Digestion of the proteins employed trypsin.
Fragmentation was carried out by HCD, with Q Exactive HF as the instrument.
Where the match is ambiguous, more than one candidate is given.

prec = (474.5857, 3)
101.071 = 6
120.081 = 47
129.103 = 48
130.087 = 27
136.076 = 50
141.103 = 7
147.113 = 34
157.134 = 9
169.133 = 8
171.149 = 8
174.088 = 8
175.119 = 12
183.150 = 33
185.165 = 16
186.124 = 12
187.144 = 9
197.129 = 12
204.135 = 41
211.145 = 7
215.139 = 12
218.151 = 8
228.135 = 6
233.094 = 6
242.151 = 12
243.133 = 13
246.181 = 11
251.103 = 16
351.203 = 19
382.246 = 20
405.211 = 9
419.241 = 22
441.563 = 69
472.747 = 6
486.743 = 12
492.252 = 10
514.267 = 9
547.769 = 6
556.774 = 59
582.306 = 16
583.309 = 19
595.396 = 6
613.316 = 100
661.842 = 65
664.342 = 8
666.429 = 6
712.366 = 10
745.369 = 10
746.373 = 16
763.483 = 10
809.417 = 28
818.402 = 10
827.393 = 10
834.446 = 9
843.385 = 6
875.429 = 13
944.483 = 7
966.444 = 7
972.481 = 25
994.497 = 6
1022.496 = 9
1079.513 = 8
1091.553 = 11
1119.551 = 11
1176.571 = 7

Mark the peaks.
y1+ +K: 147.113
y2+ +G: 204.135
y3+ +F: 351.203
y4+ +Y: 514.267
y7+ +PSE: 827.393
y8++ +R: 492.252
y9++ +E: 556.774
y10++ +I: 613.316
y11++ +P: 661.842
y11+++: 441.563
b2+ +VP: 197.129
y1-H2O+: 129.103
y1-NH3+: 130.087
y2-H2O+: 186.124
y9-H2O++: 547.769
a2+: 169.133
internal PI-CO: 183.150
internal PI: 211.145
internal IE-CO: 215.139
internal IE: 243.133
imm(F): 120.081
imm(Y): 136.076

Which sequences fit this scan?
VPIERPSEYFGK
Estimated confidence: high, 99%
Alternative assignments: none